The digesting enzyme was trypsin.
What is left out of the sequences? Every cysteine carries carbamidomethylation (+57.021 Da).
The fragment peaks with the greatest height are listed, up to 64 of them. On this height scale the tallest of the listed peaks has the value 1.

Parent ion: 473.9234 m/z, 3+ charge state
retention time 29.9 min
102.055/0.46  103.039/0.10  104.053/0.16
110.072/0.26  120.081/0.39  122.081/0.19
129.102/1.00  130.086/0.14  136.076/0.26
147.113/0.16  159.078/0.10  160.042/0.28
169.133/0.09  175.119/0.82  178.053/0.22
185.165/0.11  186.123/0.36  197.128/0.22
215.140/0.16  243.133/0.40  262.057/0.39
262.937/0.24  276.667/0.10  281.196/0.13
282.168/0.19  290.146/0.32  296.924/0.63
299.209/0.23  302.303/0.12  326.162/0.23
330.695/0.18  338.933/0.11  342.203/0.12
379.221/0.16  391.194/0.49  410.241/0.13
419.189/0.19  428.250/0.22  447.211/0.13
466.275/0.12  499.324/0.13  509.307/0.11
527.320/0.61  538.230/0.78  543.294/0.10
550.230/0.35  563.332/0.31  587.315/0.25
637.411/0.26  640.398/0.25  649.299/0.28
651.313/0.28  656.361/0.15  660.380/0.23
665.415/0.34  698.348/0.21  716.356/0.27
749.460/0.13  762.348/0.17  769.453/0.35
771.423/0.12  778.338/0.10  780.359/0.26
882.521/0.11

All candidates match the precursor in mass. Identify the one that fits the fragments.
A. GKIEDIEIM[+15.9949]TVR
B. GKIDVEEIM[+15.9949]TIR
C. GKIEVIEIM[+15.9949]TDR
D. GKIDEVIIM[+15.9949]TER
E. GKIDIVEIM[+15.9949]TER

C

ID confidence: 0.99
Fragment ions: 175.119 is y1 | 538.230 is y4 | 527.320 is b5 | 391.194 is y3 | 102.055 is immonium E | 186.123 is b2 | 769.453 is b7 | 290.146 is y2 | 651.313 is y5 | 716.356 is y6-CH4SO | 780.359 is y6 | 587.315 is y5-CH4SO | 640.398 is b6 | 326.162 is y5²⁺ | 299.209 is b3 | 428.250 is b4 | 762.348 is y6-H2O | 104.053 is immonium M | 281.196 is b3-H2O | 499.324 is a5 | 410.241 is b4-H2O | 342.203 is internal IEV | 882.521 is b8 | 509.307 is b5-H2O